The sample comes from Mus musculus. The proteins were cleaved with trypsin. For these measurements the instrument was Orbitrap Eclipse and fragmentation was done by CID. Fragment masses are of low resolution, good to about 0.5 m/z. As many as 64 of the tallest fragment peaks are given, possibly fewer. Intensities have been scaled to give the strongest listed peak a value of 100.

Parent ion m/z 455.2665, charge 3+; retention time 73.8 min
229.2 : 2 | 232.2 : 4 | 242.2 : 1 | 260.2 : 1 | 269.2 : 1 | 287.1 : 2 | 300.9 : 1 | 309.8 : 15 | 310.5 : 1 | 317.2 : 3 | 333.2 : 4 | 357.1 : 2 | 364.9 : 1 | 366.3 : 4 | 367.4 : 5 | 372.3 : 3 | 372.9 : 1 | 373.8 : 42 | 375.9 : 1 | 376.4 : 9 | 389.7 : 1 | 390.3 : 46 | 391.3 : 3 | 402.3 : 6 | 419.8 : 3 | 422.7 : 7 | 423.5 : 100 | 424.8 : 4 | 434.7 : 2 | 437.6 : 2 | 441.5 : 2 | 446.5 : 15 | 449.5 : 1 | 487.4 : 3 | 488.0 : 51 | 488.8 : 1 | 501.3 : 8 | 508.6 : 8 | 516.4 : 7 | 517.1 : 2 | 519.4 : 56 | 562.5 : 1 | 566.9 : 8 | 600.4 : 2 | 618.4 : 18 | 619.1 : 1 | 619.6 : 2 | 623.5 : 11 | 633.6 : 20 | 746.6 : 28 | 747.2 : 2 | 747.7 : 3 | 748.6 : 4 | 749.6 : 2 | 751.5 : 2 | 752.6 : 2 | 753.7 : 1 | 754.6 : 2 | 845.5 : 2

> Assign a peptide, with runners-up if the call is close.
(+304.21)-SLGALVEGTGR
Estimated confidence: 99%

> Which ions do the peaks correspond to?
232.2 is y(2), 333.2 is y(3), 390.3 is y(4), 519.4 is y(5), 618.4 is y(6), 309.8 is y(6)(2+), 366.3 is y(7)(2+), 633.6 is b(4), 746.6 is b(5), 373.8 is b(5)(2+), 423.5 is b(6)(2+), 488.0 is b(7)(2+), 516.4 is b(8)(2+), 566.9 is b(9)(2+), 372.3 is y(4)-H2O, 501.3 is y(5)-H2O, 391.3 is y(4) iso1